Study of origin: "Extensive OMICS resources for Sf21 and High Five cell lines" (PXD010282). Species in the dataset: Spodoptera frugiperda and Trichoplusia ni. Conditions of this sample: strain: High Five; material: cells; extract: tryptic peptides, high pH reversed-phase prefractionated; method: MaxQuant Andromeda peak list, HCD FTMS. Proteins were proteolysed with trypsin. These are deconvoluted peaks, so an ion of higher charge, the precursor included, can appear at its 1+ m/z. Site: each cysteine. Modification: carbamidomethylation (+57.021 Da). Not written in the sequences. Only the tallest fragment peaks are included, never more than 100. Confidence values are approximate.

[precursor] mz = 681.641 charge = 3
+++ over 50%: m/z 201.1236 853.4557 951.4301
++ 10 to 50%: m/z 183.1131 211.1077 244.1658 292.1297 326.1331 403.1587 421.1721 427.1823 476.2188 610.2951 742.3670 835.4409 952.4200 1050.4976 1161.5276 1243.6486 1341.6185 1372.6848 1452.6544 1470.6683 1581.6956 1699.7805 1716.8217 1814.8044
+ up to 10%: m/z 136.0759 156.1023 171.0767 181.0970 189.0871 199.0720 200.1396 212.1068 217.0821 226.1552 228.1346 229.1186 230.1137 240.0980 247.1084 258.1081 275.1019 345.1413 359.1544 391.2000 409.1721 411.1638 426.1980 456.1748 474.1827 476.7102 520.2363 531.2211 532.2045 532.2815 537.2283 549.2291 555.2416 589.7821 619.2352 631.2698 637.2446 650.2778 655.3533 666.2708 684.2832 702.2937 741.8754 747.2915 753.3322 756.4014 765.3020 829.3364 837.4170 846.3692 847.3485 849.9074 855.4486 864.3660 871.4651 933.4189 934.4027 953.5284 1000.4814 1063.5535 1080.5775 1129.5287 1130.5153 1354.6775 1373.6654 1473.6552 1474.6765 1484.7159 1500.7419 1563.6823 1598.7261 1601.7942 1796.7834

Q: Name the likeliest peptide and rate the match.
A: EVDTQEYQVPTGRES(+79.97)PK
Certainty: 98%

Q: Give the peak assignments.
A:
136.0759	immonium Y
189.0871	int DT-CO
199.0720	int DT-H2O
200.1396	int QV-CO
201.1236	a2
211.1077	b2-H2O
217.0821	int DT
226.1552	y2-H2O
228.1346	int QV
229.1186	b2
230.1137	int TQ
240.0980	int QE-H2O
244.1658	y2
258.1081	int QE
292.1297	int YQ
326.1331	b3-H2O
345.1413	int DTQ
359.1544	int TQE
391.2000	int YQV
403.1587	int QEY-H2O
411.1638	y3
421.1721	int QEY
427.1823	b4-H2O
474.1827	int DTQE
476.2188	y8^2
549.2291	int QEYQ
555.2416	b5-H2O
589.7821	y10^2
655.3533	y6-H3PO4
684.2832	b6-H2O
702.2937	b6
753.3322	y6
756.4014	y7-H3PO4
847.3485	b7-H2O
853.4557	y8-H3PO4
933.4189	y8-H2O
934.4027	y8-NH3
951.4301	y8
1050.4976	y9
1080.5775	y10-H3PO4
1161.5276	y10-NH3
1243.6486	y11-H3PO4
1341.6185	y11
1372.6848	y12-H3PO4
1452.6544	y12-H2O
1470.6683	y12
1500.7419	y13-H3PO4
1581.6956	y13-NH3
1598.7261	y13
1601.7942	y14-H3PO4
1699.7805	y14
1716.8217	y15-H3PO4
1796.7834	y15-H2O
1814.8044	y15

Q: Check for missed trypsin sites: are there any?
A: Yes, 1; the enzyme did not cut after R13.

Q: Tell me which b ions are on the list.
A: b2 and b6.